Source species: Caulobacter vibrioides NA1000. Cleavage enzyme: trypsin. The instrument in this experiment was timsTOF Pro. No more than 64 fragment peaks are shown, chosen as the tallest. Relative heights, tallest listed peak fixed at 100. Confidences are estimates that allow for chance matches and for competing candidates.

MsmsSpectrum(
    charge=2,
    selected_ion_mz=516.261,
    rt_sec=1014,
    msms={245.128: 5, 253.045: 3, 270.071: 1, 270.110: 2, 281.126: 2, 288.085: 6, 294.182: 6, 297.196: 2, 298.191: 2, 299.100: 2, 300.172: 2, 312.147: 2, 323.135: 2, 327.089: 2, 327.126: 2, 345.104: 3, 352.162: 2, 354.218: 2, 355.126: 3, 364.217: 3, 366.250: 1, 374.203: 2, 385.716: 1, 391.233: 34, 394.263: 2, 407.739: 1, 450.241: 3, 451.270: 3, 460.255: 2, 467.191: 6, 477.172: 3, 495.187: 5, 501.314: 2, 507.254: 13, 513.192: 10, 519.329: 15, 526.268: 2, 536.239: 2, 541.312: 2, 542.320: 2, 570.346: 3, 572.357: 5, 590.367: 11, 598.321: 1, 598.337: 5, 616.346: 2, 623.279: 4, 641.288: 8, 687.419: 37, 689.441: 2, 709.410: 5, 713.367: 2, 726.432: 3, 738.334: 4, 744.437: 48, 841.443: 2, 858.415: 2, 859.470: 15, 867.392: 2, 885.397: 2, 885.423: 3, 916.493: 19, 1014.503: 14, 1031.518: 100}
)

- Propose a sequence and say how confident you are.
  DGDGPAKPFK
Probability: 99%

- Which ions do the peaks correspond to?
  y2: 294.182
y3: 391.233
y4: 519.329
y5: 590.367
y6: 687.419
y7: 744.437
y8: 859.470
y9: 916.493
b3: 288.085
b4: 345.104
b6: 513.192
b7: 641.288
b8: 738.334
b9: 885.423
y3-NH3: 374.203
y7-NH3++: 364.217
y8-H2O: 841.443
y9-NH3++: 450.241
b3-H2O: 270.071
b4-H2O: 327.089
b6-H2O: 495.187
b7-H2O: 623.279
b7-H2O++: 312.147
b9-H2O: 867.392
precursor-H2O++: 507.254
precursor: 1031.518
internal PF: 245.128
internal DGP: 270.110
internal PAKPF: 541.312

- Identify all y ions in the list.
  y2, y3, y4, y5, y6, y7, y8 and y9.

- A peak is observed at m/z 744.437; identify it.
  m/z 744.437, ion y7, the last 7 residues (GPAKPFK), charge 1+.

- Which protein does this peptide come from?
  DEAD-box RNA helicase-like protein (CCNA_01546, A0A0H3C896), residues 706 to 715.